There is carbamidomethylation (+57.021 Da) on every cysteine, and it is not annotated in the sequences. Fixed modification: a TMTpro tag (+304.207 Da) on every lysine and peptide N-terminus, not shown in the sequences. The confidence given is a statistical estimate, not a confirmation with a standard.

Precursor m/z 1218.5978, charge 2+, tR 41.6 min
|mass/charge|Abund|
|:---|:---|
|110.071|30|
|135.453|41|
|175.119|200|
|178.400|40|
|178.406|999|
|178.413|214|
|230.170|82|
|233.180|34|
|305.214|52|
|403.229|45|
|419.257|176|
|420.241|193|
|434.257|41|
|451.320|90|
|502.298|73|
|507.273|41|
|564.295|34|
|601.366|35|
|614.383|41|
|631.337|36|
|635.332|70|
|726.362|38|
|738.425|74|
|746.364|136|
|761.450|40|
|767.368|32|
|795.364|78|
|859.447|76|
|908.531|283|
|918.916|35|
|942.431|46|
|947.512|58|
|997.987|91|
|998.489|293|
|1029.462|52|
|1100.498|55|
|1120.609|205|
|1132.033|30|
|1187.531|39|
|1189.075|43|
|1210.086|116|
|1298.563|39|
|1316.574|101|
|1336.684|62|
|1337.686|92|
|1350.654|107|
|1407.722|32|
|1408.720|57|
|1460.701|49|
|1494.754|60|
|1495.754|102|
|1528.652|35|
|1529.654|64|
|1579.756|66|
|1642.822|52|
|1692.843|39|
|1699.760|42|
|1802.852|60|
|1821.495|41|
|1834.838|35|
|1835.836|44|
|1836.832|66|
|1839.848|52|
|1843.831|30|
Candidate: DSGACFSASEPDAVHVVLDR (0.99)
Mods: only the fixed ones
Molecular formula: C97[13C]7H163N27[15N]2O36S
Calculated mass: 2435.1712 Da
Precursor error: +4.0 ppm
Cleavages seen: 16 of 19
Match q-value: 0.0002
Protein: Glutamine amidotransferase-like class 1 domain-containing protein 1 (GATD1, Q8NB37)
Protein positions: 175-194
What each peak is: 175.119 -> y1 +R | 403.229 -> y3 +LD | 502.298 -> y4 +V | 601.366 -> y5 +V | 738.425 -> y6 +H | 908.531 -> y8 +AV | 1120.609 -> y10 +PD | 1336.684 -> y12 +SE | 1407.722 -> y13 +A | 1494.754 -> y14 +S | 420.241 -> b1 +D | 507.273 -> b2 +S | 564.295 -> b3 +G | 635.332 -> b4 +A | 795.364 -> b5 +C | 942.431 -> b6 +F | 1029.462 -> b7 +S | 1100.498 -> b8 +A | 1187.531 -> b9 +S | 1316.574 -> b10 +E | 1528.652 -> b12 +PD | 1298.563 -> b10-H2O | 767.368 -> a5 | 1210.086 -> precursor-NH3++ | 110.071 -> H immonium | 305.214 -> whole tag | 1337.686 -> y12 isotope | 1495.754 -> y14 isotope | 1529.654 -> b12 isotope

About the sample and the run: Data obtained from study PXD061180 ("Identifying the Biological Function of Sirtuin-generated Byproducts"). Material from Homo sapiens was analysed. Sample details: strain: HCT116; material: cell lysate; extract: soluble fraction after 48-58 °C heat gradient; multiplexed treatments: water control, O-acetyl-ADP-ribose, ADP-ribose, nicotinamide, NAD, AMP (1 mM each). The protease used was trypsin. Which instrument and fragmentation? Orbitrap Fusion Lumos and HCD.